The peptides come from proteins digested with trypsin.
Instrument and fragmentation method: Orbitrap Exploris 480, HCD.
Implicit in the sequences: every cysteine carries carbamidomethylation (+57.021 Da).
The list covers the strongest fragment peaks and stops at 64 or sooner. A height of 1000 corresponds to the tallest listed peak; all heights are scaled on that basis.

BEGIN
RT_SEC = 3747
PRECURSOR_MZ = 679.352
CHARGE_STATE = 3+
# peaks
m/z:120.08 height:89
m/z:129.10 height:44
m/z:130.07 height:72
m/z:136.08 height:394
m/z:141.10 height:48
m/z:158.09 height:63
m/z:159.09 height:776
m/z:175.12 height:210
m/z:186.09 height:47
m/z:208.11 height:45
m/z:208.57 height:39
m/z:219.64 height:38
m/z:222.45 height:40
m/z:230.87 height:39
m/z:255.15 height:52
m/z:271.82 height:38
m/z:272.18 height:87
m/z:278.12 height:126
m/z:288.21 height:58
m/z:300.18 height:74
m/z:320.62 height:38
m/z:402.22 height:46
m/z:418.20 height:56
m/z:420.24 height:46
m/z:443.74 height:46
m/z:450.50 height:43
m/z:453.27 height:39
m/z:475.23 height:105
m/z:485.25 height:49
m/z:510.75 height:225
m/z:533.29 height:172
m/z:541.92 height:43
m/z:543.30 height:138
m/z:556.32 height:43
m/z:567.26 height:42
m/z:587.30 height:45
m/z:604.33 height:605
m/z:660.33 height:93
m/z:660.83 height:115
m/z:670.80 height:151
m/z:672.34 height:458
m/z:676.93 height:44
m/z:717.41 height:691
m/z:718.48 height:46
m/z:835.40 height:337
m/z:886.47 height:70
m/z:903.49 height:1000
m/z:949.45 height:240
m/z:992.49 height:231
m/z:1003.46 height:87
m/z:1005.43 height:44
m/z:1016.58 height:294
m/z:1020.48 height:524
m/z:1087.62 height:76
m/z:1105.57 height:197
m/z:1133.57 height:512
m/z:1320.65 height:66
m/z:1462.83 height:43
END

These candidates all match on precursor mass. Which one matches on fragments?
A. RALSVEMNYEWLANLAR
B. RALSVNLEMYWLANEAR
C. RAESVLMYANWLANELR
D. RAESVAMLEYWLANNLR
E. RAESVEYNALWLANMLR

Answer: E
Matched b and y fragment ions: 1 for A, 1 for B, 3 for C, 4 for D and 18 for E.

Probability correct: 99%
Interpreted peaks:
136.08,Imm-Y
158.09,y1-NH3
159.09,Imm-W
175.12,y1
186.09,int. NA
272.18,int. LW-CO
278.12,int. YN
288.21,y2
300.18,int. LW
402.22,y3-NH3
418.20,b7++
443.74,y7-NH3++
475.23,b8++
485.25,int. NALW
510.75,b9++
533.29,y4
543.30,b5
587.30,y5-NH3
604.33,y5
660.33,b11++
660.83,b11++ 13C
672.34,b6
717.41,y6
835.40,b7
886.47,y7-NH3
903.49,y7
949.45,b8
992.49,a9
1003.46,b9-NH3
1016.58,y8
1020.48,b9
1087.62,y9
1105.57,a10
1133.57,b10